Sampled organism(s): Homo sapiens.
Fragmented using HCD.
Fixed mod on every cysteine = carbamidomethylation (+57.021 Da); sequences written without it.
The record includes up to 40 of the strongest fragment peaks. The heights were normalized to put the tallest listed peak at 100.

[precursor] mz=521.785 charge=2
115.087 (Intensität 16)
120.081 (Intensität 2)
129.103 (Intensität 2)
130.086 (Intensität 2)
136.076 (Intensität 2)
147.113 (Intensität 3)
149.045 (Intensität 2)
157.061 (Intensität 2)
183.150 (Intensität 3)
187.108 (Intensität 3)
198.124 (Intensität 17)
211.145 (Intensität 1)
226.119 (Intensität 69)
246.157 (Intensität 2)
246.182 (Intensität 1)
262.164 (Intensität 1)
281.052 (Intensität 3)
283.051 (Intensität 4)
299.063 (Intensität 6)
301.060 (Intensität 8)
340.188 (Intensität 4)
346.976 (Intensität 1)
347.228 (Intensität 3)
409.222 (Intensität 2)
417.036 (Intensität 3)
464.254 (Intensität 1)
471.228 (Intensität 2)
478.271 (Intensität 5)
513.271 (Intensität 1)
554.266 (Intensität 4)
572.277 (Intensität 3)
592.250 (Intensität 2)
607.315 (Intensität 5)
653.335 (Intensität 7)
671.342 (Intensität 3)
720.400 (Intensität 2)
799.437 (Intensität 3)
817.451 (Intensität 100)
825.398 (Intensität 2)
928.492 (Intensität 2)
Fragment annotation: 129.103 [y1-18], 130.086 [y1-17], 147.113 [y1], 183.150 [int PI-28], 198.124 [a2], 211.145 [int PI], 226.119 [b2], 246.182 [y2], 340.188 [int PIE], 347.228 [y3], 464.254 [y8-18^2+], 471.228 [int PIEM], 478.271 [y4], 513.271 [precursor-17^2+], 572.277 [int PIEMT], 607.315 [y5], 671.342 [int PIEMTV], 720.400 [y6], 799.437 [y7-18], 817.451 [y7], 928.492 [y8-17]
Plausible peptides:
#1 PQPIEMTVK	99%
Mods: none
Calculated monoisotopic mass: 1041.5529 Da
Intensity explained: 77%
Neutral mass: 1041.555 Da